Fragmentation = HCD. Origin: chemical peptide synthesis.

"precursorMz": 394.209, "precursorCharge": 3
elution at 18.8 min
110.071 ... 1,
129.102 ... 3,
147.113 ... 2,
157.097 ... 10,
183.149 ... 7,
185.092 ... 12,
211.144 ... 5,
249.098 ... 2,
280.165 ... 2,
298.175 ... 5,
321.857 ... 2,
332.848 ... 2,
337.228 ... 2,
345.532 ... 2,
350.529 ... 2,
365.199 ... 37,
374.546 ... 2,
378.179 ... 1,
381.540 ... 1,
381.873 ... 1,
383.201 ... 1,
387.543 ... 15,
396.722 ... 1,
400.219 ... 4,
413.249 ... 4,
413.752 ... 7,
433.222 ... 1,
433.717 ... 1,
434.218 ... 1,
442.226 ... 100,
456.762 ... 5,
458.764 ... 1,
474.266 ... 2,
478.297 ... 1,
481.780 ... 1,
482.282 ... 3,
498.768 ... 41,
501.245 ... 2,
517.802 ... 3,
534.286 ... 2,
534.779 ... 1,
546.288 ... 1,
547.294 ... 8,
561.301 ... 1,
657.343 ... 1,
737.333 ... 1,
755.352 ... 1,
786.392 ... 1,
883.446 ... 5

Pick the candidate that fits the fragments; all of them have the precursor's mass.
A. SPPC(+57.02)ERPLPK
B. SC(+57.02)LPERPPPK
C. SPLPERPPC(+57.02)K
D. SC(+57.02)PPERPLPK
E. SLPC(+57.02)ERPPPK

The peptide is SPLPERPPC(+57.02)K (C). Matched b and y ions: 4 for A, 2 for B, 10 for C, 2 for D and 5 for E.

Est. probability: 0.99
Peak annotations:
mz,ion
129.102,y1-H2O
147.113,y1
157.097,a2
183.149,internal PL-CO
185.092,b2
211.144,internal PL
280.165,b3-H2O
298.175,b3
332.848,y8(3+)
365.199,y9(3+)
383.201,internal PER
433.222,y7-H2O(2+)
433.717,y7-NH3(2+)
434.218,y7-NH3(2+) M+1
442.226,y7(2+)
498.768,y8(2+)
501.245,y4
547.294,y9(2+)
657.343,y5
786.392,y6
883.446,y7